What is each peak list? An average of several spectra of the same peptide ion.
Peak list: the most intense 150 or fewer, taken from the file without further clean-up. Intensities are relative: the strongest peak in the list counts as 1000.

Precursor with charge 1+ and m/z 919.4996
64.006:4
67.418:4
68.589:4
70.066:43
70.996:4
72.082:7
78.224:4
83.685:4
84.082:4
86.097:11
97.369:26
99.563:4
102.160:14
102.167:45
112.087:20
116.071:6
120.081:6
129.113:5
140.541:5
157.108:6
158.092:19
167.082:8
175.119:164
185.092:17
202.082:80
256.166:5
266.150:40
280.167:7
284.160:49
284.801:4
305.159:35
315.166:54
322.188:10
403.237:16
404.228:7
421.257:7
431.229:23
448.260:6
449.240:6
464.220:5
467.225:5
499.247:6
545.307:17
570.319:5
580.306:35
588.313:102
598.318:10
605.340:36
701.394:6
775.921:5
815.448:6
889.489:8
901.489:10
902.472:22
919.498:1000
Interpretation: SNLPSVFR, 0.99
Modified residues: none; Formula: C41H66N12O12; Theoretical neutral mass: 918.4923 Da; Share of listed intensity explained: 87%; Cleavages seen: 5 of 7; Protein: Glucans biosynthesis protein G (mdoG, P33136); Protein positions: 45-52; Taxon: Escherichia coli; Residues the ladder does not order: S1-N2, P4-S5
Ions assigned: [(70.07, "imm(P)"), (72.08, "imm(V)"), (86.10, "imm(L/I)"), (112.09, "imm(R-NH3)"), (120.08, "imm(F)"), (129.11, "imm(R)"), (157.11, "y1-H2O"), (167.08, "int(PS-H2O)"), (175.12, "y1"), (185.09, "int(PS)"), (202.08, "b2"), (266.15, "int(PSV-H2O)"), (284.16, "int(PSV)"), (315.17, "b3"), (322.19, "y2"), (421.26, "y3"), (431.23, "int(PSVF)"), (499.25, "b5"), (570.32, "a6"), (580.31, "b6-H2O"), (588.31, "y5-NH3"), (598.32, "b6"), (605.34, "y5"), (701.39, "y6-NH3"), (815.45, "y7-NH3"), (901.49, "prec-H2O"), (902.47, "prec-NH3"), (919.50, "prec")]

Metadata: Origin (species): Escherichia coli. The spectra were recorded with HCD fragmentation.